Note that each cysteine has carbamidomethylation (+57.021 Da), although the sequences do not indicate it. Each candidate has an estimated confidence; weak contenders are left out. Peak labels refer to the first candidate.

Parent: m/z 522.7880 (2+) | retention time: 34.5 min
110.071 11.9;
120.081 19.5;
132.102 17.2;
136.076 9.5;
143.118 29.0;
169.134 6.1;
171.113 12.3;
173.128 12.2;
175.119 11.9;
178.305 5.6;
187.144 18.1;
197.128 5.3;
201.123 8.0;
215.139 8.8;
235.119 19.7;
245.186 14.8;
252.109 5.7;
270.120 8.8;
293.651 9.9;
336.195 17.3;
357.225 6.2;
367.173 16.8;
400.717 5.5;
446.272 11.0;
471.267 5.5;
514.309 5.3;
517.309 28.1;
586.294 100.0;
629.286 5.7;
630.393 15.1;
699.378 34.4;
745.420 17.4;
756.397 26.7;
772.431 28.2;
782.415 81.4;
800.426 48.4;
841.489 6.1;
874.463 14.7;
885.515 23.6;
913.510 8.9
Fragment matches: 175.119 -> y1, 446.272 -> y4, 517.309 -> y5, 630.393 -> y6, 745.420 -> y7, 874.463 -> y8, 171.113 -> b2, 357.225 -> y3-H2O, 143.118 -> a2
Proposed peptides:
1) GLEDIAATVR | 99%
Modified residues: none
Calculated mass: 1043.5611 Da
Mass error: +0.3 ppm
Matched intensity: 20%
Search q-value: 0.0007
Source protein: Peripheral subunit-binding (PSBD) domain-containing protein (O3P69_010806, A0AAW0TFW1)
Protein's organism: Scylla paramamosain
Precursor neutral mass: 1043.561 Da

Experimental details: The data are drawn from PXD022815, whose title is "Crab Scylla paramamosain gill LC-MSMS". Sample from Scylla paramamosain. Proteolysis was carried out with trypsin. Acquisition: HCD on Orbitrap Fusion Lumos.